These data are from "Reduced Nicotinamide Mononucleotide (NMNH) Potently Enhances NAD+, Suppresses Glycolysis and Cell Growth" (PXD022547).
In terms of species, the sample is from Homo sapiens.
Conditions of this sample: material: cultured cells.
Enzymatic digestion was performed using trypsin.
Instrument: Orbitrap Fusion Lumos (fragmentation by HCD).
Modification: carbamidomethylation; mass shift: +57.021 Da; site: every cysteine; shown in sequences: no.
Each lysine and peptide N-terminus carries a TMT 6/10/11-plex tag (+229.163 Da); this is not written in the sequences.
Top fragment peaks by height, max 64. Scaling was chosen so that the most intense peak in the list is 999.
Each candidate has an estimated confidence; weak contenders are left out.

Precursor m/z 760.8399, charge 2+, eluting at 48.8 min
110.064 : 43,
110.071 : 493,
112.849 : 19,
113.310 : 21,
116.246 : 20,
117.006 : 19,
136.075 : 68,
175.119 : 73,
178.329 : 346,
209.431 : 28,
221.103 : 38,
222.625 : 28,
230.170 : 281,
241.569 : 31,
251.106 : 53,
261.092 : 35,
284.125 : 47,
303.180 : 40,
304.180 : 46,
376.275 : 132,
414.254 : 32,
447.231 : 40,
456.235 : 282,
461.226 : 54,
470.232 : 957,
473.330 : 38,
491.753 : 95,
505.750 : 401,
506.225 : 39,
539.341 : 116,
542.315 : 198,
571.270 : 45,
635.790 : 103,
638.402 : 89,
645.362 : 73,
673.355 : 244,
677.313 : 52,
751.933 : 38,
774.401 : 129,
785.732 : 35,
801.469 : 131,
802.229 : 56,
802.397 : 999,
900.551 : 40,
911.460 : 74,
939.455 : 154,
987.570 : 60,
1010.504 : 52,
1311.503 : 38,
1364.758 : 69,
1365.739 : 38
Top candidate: PSQMEHAMETM (high, 99%)
Modified residues: only the fixed ones
Molecular formula: C59[13C]4H102N15[15N]O21S3
Error: -1.3 ppm
From protein: Protein S100-A10 (S100A10, P60903)
Organism: Homo sapiens
Precursor neutral mass: 1519.665 Da
Peak annotations: [(110.07, "immonium H"), (230.17, "whole tag"), (251.11, "y2"), (261.09, "internal ME"), (414.25, "b2"), (461.23, "b6-H2O²⁺"), (470.23, "b6²⁺"), (505.75, "b7²⁺"), (542.32, "b3"), (571.27, "b8²⁺"), (635.79, "b9²⁺"), (645.36, "a4"), (673.36, "b4"), (677.31, "b10-H2O²⁺"), (774.40, "a5"), (802.40, "b5"), (911.46, "a6"), (939.46, "b6")]